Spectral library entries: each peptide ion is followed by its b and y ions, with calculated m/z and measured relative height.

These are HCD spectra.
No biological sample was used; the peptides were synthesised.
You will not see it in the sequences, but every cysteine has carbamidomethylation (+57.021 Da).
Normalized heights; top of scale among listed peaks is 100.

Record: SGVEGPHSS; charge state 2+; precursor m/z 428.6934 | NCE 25
145.061:14 (b2)
244.129:43 (b3)
330.141:14 (y3)
356.667:20 (y7²⁺)
373.172:7 (b4)
427.194:17 (y4)
484.215:84 (y5)
613.258:100 (y6)
664.305:9 (b7)
712.326:27 (y7)
769.348:15 (y8)

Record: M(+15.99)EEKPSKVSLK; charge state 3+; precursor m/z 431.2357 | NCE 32
147.113:92 (y1)
223.652:4 (y4²⁺)
260.197:17 (y2)
277.085:15 (b2)
287.700:7 (y5²⁺)
331.216:5 (y6²⁺)
347.229:40 (y3)
379.742:75 (y7²⁺)
406.128:14 (b3)
443.790:26 (y8²⁺)
446.297:76 (y4)
508.311:8 (y9²⁺)
516.755:8 (b9²⁺)
572.832:12 (y10²⁺)
574.392:21 (y5)
661.424:27 (y6)
758.477:100 (y7)
886.572:6 (y8)

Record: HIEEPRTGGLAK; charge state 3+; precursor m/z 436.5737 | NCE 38
147.113:99 (y1)
218.150:43 (y2)
251.150:100 (b2)
331.234:2 (y3)
380.193:17 (b3)
381.698:4 (b6²⁺)
388.255:2 (y4)
400.243:27 (y8²⁺)
445.277:6 (y5)
460.733:5 (b8²⁺)
489.244:53 (b9²⁺)
509.235:25 (b4)
529.285:5 (y10²⁺)
545.786:12 (b10²⁺)
546.325:7 (y6)
585.828:4 (y11²⁺)
702.426:3 (y7)
799.478:27 (y8)
928.521:10 (y9)
977.480:22 (b9)
1057.564:11 (y10)
1090.564:5 (b10)

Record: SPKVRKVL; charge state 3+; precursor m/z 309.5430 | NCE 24
132.102:12 (y1)
157.097:13 (b3²⁺)
185.092:6 (b2)
284.682:2 (b5²⁺)
307.721:5 (y5²⁺)
348.729:7 (b6²⁺)
371.769:38 (y6²⁺)
398.264:29 (b7²⁺)
420.295:100 (y7²⁺)
515.366:2 (y4)
614.435:12 (y5)
742.530:6 (y6)